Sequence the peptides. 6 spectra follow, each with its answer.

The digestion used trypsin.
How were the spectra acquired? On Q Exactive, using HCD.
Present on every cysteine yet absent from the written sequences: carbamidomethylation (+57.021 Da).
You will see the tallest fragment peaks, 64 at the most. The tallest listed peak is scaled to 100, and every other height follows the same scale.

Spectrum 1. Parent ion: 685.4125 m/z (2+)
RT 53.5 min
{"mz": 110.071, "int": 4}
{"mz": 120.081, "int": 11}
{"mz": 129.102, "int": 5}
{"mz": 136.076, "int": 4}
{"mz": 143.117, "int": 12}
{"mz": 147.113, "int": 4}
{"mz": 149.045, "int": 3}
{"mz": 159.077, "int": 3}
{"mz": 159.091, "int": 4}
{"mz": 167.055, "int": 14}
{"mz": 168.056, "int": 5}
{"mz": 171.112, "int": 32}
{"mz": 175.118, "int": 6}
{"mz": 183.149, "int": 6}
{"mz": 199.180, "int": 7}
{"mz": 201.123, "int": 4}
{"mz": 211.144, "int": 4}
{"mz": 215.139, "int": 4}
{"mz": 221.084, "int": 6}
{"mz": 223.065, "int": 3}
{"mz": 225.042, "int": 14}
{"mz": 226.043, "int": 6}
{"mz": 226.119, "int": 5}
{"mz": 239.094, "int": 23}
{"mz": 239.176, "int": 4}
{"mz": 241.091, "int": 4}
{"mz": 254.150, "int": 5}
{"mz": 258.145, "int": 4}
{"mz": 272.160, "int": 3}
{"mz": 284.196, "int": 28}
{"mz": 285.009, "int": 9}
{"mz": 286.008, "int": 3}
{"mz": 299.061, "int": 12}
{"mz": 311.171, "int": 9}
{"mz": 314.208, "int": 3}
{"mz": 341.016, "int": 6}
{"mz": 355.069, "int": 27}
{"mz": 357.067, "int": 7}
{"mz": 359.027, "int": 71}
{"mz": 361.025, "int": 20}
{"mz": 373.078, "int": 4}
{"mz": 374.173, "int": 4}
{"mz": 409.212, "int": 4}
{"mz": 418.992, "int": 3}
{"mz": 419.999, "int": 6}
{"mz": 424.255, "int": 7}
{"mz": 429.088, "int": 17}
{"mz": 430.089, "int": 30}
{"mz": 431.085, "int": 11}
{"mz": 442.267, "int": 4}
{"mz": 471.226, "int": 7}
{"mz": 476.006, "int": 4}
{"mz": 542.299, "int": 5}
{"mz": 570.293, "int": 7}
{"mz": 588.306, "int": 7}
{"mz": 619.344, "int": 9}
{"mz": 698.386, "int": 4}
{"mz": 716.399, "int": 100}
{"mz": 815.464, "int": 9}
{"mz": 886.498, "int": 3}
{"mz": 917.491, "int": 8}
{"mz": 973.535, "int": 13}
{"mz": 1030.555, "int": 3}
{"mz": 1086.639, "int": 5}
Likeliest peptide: AVLISAVPPLM(+31.99)VK (prob. 0.90)
Formula: C63H112N14O17S
Theoretical neutral mass: 1368.8051 Da
Mass error: +3.9 ppm
Explained intensity: 37%
Bonds covered: 9 of 12
Measured neutral mass: 1368.810 Da
Fragment annotation:
ion	m/z
y6	716.40
b2	171.11
b3	284.20
y9	973.54
a2	143.12
y7	815.46
y5	619.34
int(PPLM(+31.99)V)	570.29
int(PPLM(+31.99))	471.23
int(ISA-H2O)	254.15
y1-H2O	129.10
y1	147.11
y3	409.21
int(SAV)	258.15
int(PLM(+31.99))	374.17
int(LIS)	314.21
y8	886.50
int(ISA)	272.16

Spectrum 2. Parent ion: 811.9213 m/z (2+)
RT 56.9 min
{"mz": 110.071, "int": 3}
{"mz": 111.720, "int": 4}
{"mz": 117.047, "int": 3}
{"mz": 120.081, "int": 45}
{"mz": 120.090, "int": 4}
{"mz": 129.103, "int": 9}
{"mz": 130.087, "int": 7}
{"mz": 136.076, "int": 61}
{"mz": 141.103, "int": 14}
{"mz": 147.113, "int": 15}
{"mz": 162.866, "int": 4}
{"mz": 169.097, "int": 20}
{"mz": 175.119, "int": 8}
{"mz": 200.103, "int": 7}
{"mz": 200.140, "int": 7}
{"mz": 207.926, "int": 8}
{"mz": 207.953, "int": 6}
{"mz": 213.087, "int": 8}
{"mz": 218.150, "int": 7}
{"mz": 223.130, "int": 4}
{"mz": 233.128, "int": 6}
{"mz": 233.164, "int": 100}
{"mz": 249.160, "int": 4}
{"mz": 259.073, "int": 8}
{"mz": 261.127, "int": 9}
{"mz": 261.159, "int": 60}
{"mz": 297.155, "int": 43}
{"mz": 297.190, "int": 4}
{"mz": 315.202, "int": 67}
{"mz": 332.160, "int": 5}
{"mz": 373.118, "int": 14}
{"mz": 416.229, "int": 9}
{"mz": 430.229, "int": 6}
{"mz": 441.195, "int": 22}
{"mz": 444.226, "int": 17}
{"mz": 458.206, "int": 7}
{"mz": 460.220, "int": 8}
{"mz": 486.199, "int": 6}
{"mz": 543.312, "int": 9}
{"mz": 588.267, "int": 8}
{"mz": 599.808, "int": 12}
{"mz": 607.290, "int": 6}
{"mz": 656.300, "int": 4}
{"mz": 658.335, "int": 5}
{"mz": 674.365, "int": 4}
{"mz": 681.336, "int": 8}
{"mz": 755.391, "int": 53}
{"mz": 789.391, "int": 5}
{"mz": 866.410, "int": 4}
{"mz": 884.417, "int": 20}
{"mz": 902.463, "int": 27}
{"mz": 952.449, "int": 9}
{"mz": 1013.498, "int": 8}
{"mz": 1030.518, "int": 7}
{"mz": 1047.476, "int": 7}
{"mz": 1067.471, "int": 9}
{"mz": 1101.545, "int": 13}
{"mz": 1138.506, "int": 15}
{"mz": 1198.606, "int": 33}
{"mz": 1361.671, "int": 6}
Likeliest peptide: FIYPAQFPDLDPAK as its M+1 isotope (prob. 0.99)
Formula: C79H112N16O21
Theoretical neutral mass: 1620.8188 Da
Explained intensity: 79%
Bonds covered: 12 of 13
Measured neutral mass: 1621.828 Da (M+1 peak)
Fragment annotation:
ion	m/z
a2	233.16
y3	315.20
immonium Y	136.08
b2	261.16
y7	755.39
immonium F	120.08
int(PAQ)	297.16
y11	1198.61
y8	902.46
int(PDLD)	441.20
int(PA)	169.10
int(PAQF)	444.23
y1	147.11
int(PA-CO)	141.10
y10	1101.55
y11^2	599.81
y5	543.31
y1-H2O	129.10
y12^2	681.34
int(YPAQ)	460.22
y9-NH3	1013.50
int(PD)	213.09
y2	218.15
y1-NH3	130.09
y9	1030.52
y2-H2O	200.14
int(AQ)	200.10
y4	430.23
y12	1361.67
int(YPA)	332.16
y6	658.34
int(PAQFPD)	656.30
y3-H2O	297.19

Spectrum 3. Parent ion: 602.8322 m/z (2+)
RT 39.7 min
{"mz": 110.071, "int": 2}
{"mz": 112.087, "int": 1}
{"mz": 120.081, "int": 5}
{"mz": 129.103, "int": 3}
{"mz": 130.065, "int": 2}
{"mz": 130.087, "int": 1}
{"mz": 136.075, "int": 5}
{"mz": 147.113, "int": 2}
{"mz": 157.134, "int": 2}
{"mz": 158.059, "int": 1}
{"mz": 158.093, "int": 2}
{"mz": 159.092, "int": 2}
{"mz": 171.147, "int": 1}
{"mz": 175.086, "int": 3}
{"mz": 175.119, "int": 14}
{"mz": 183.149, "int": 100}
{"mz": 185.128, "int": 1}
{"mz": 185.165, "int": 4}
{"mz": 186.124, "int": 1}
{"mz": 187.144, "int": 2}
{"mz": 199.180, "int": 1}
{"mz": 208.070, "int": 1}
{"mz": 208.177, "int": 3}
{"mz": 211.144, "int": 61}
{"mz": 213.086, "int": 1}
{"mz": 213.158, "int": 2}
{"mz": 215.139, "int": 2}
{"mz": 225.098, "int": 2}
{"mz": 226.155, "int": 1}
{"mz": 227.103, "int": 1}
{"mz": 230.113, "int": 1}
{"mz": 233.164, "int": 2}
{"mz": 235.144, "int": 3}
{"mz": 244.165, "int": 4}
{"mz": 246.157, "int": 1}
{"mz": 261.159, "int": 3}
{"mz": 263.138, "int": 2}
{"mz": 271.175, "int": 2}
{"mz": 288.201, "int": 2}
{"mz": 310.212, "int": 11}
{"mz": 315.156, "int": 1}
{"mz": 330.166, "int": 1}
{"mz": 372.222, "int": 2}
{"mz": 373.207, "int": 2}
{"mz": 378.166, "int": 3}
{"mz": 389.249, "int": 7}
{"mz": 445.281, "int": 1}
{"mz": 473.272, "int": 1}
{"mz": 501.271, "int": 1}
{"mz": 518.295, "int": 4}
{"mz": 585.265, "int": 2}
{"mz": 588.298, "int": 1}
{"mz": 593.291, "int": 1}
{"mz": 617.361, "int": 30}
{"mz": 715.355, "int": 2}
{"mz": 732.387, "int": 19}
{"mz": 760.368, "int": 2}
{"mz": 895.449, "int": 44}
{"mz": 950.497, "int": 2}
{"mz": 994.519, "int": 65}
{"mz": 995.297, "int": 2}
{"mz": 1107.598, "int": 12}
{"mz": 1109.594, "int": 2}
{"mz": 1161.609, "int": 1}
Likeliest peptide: PIVYDVETLR (prob. 0.99)
Formula: C55H89N13O17
Theoretical neutral mass: 1203.6499 Da
Mass error: -0.1 ppm
Explained intensity: 86%
Bonds covered: 9 of 9
Measured neutral mass: 1203.650 Da
Fragment annotation:
ion	m/z
a2	183.15
y8	994.52
b2	211.14
y7	895.45
y5	617.36
y6	732.39
y1	175.12
y9	1107.60
b3	310.21
y3	389.25
immonium Y	136.08
y4	518.30
int(IV-CO)	185.17
int(VY-CO)	235.14
int(VYD)	378.17
y2	288.20
int(TL-CO)	187.14
y1-NH3	158.09
int(IV)	213.16
y3-NH3	372.22
int(TL)	215.14
y2-NH3	271.18
int(VY)	263.14
y6-NH3	715.36
b4	473.27
a4	445.28
b5	588.30
immonium R-NH3	112.09
int(VET)	330.17

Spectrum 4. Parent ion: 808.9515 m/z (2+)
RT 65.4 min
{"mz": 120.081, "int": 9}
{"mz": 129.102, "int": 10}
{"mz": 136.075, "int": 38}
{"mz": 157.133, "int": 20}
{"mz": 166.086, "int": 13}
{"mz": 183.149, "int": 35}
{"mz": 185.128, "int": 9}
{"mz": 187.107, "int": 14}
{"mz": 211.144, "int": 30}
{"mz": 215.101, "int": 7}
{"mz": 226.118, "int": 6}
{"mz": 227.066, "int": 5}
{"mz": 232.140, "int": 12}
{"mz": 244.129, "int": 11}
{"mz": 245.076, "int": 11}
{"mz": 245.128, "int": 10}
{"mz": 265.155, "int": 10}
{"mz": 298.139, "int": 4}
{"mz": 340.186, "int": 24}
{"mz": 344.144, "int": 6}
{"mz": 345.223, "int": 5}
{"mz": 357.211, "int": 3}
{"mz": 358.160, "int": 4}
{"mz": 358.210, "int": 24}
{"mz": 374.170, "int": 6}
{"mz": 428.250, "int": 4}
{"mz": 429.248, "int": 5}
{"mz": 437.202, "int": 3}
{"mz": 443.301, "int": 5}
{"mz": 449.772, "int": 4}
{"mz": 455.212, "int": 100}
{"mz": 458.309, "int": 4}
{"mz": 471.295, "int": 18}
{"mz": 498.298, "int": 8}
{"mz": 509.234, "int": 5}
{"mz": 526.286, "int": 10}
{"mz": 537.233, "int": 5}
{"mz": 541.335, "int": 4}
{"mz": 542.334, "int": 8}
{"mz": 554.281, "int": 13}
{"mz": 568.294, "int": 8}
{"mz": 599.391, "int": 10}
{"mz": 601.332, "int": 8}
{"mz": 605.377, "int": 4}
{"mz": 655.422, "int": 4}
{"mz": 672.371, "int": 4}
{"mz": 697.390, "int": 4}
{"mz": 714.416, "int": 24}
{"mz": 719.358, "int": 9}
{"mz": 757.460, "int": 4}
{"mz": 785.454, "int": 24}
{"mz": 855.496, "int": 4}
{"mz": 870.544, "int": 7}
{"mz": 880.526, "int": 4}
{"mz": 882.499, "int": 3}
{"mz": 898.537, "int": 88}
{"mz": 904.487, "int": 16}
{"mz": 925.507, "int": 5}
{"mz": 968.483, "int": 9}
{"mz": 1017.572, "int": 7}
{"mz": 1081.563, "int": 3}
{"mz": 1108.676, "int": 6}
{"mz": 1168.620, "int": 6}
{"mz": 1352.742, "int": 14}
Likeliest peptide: AIDKPFLLPIEDVF (prob. 0.99)
Formula: C79H121N15O21
Theoretical neutral mass: 1615.8861 Da
Mass error: +1.4 ppm
Explained intensity: 54%
Bonds covered: 9 of 13
Measured neutral mass: 1615.888 Da
Fragment annotation:
ion	m/z
int(PIED)	455.21
b8	898.54
int(PIE)	340.19
b7	785.45
int(PFL)	358.21
a2	157.13
int(PFLL)	471.30
b12	1352.74
y1	166.09
int(PIEDV)	554.28
y2	265.16
y6	719.36
b2	185.13
immonium F	120.08
b9^2	498.30
a8	870.54
int(EDV)	344.14
b10	1108.68
int(IED)	358.16
b8^2	449.77
b8-H2O	880.53
b6	672.37
b4	428.25
a7	757.46
int(IDK)	357.21

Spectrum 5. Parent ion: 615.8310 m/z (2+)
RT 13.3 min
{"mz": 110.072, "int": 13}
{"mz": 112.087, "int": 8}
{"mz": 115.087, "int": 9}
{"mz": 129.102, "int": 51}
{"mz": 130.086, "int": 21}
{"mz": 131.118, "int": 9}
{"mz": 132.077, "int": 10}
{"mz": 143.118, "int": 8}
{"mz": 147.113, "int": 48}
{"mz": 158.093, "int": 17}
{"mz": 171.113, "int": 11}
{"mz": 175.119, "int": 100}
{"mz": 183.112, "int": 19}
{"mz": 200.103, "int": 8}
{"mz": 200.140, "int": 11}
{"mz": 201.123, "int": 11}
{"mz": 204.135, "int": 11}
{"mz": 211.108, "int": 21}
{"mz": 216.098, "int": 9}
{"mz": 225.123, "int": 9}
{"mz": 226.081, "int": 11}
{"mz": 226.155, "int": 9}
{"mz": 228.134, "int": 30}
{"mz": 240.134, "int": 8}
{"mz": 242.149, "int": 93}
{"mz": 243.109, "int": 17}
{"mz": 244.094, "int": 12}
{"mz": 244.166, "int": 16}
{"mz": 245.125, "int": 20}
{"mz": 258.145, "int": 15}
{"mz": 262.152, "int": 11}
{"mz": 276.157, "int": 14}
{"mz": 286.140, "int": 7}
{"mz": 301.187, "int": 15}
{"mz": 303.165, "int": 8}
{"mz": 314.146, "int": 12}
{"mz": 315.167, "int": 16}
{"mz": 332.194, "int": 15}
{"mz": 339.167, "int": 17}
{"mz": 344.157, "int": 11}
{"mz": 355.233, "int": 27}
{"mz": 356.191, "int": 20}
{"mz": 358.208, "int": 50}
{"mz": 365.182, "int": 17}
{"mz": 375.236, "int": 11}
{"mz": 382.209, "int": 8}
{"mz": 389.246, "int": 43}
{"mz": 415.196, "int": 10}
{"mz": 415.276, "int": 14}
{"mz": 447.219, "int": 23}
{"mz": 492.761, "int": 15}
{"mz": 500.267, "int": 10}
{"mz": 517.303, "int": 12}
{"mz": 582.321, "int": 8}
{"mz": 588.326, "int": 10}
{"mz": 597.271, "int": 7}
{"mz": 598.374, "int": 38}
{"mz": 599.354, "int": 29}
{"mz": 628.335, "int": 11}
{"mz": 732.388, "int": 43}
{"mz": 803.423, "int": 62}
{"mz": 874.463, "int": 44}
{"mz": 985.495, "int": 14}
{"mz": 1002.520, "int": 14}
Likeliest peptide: LNQAASQQLEK as its M+1 isotope (prob. 0.99)
Formula: C51H88N16O19
Theoretical neutral mass: 1228.6412 Da
Explained intensity: 39%
Bonds covered: 7 of 10
Measured neutral mass: 1229.647 Da (M+1 peak)
Fragment annotation:
ion	m/z
y7	803.42
y1-H2O	129.10
y1	147.11
y8	874.46
y6	732.39
b2	228.13
b2-NH3	211.11
y1-NH3	130.09
b3	356.19
b3-NH3	339.17
y9-H2O^2	492.76
y2-H2O	258.15
y9-NH3	985.50
y9	1002.52
y2	276.16
int(NQA)	314.15
y4	517.30
y5-NH3	628.34
a2	200.14
int(SQQ)	344.16
int(ASQQ)	415.20
y4-NH3	500.27

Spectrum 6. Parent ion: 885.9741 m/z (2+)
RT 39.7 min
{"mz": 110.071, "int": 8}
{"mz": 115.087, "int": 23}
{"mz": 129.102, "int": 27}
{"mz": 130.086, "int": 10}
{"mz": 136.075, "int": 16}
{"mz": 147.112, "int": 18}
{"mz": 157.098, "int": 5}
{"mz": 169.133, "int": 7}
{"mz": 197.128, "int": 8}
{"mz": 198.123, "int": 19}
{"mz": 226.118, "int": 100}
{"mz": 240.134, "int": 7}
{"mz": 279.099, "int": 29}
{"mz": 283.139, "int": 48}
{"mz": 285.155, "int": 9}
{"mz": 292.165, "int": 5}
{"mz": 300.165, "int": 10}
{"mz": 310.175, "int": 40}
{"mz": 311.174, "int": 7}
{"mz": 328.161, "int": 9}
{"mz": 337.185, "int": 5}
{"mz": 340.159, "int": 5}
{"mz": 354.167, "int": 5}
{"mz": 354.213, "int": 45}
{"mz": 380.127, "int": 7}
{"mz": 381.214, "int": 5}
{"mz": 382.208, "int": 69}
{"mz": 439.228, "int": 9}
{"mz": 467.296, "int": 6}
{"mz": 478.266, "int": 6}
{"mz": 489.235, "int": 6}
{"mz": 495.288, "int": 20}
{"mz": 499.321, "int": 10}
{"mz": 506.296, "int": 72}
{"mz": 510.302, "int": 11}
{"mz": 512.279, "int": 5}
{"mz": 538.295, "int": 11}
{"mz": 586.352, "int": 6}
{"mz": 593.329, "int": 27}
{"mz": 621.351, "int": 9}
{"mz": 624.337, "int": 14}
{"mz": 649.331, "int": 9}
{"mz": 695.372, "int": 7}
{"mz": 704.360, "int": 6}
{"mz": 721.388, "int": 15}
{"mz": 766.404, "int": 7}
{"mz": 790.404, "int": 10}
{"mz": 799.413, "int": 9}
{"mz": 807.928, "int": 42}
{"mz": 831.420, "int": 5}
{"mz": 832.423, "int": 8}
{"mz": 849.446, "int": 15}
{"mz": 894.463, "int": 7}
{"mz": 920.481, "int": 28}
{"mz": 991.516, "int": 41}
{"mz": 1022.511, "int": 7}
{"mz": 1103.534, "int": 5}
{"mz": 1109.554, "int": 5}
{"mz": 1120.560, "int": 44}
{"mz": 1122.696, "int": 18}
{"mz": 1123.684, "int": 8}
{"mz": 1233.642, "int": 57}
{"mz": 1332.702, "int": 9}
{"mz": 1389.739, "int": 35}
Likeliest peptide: GVPQGVIEAAQQSPVYK (prob. 0.99)
Formula: C79H127N21O25
Theoretical neutral mass: 1769.9312 Da
Mass error: +1.4 ppm
Explained intensity: 80%
Bonds covered: 13 of 16
Measured neutral mass: 1769.934 Da
Fragment annotation:
ion	m/z
int(PQ)	226.12
y4	506.30
b4	382.21
y11	1233.64
int(PQG)	283.14
a4	354.21
y10	1120.56
y15^2	807.93
y9	991.52
y2	310.18
y13	1389.74
y8	920.48
a2	129.10
y5	593.33
int(PQGVI)	495.29
int(PQ-CO)	198.12
y1	147.11
immonium Y	136.08
y7	849.45
y6	721.39
int(PQGVIE)	624.34
b6	538.30
a6	510.30
y1-NH3	130.09
int(QGV)	285.16
y15-NH3^2	799.41
b5	439.23
y12	1332.70
int(AQQ)	328.16
int(VP)	197.13
y7-NH3	832.42
y13^2	695.37
int(VP-CO)	169.13
y6-NH3	704.36
b2	157.10
y2-H2O	292.17
y10-NH3	1103.53